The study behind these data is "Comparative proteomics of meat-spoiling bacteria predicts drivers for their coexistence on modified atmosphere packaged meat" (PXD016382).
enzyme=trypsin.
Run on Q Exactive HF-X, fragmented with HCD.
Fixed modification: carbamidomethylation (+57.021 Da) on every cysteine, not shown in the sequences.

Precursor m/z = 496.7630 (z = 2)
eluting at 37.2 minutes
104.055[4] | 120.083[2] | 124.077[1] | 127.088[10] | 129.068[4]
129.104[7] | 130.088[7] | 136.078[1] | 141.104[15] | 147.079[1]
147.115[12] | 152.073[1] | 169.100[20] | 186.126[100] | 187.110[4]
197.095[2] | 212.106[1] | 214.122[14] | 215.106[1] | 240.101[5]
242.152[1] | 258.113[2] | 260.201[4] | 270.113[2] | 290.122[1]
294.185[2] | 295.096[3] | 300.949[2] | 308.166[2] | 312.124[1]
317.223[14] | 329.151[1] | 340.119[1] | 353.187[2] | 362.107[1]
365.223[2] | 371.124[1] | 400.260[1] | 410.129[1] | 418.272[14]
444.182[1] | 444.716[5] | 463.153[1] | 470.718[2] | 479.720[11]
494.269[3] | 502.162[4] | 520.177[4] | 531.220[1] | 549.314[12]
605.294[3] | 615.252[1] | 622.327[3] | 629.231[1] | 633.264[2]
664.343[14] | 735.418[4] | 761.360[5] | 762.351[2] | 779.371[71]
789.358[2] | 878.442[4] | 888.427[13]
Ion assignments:
147.12,y1
294.19,y2
365.22,y3
494.27,y4
622.33,y5
735.42,y6
258.11,b2
129.10,y1-H2O
130.09,y1-NH3
605.29,y5-NH3
240.10,b2-H2O
353.19,b3-H2O
120.08,immonium F
Sequence: EQLQEAFK, probability 90%
Chemical formula: C44H69N11O15
Matched intensity: 12%
Backbone bonds with an ion: 6 of 7
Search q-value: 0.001
Likely interfering peptide: NVDDMTGLK (2+, m/z 496.75): b2 214.12, y2 260.20, y3 317.22, b3 329.15, y4 418.27, b4 444.18, y5 549.31, y6 664.34, y7 779.37, y8 878.44